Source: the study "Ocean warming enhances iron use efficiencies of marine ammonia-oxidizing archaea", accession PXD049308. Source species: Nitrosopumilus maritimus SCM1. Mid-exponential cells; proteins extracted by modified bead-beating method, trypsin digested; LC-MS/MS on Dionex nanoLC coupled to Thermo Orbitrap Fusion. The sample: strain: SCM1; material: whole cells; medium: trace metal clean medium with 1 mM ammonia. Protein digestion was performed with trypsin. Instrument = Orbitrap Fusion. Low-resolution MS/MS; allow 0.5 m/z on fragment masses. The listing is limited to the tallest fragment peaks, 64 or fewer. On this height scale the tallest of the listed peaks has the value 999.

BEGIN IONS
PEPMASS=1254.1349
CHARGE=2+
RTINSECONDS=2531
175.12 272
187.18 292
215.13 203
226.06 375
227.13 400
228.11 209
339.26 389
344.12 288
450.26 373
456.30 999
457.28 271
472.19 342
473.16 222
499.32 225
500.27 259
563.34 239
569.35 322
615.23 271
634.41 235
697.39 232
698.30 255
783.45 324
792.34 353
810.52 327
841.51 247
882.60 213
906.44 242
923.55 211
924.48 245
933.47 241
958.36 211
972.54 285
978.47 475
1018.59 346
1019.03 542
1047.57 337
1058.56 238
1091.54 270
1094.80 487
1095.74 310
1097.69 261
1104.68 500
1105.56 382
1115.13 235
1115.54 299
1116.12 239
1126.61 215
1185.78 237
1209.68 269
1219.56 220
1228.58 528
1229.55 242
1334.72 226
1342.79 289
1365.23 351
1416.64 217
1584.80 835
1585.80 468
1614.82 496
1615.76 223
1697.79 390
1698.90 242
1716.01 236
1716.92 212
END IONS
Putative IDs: {"TLEQPQLISYENLGESAAISSEK": 0.99}
Formula: C108H175N27O41
Bonds covered: 14 of 22
Protein: Copper-containing nitrite reductase (Nmar_1354, A9A2L1)
Species: Nitrosopumilus maritimus
Neutral mass: 2506.255 Da
Residues the ladder does not order: T1-L2, S9-Y10, E11-N12, G14-E15, S16-A17, S20-K23
Peaks accounted for:
a2 187.18
b2 215.13
b3 344.12
y4 450.26
b4 472.19
y5 563.34
b5 569.35
y6 634.41
b6 697.39
y8 792.34
b7 810.52
b8-NH3 906.44
b8 923.55
y10 978.47
y19(2+) 1018.59
y11 1091.54
y13 1334.72
b12 1416.64
y15 1584.80
y15+i 1585.80
y16 1697.79
b15 1716.01
b15+i 1716.92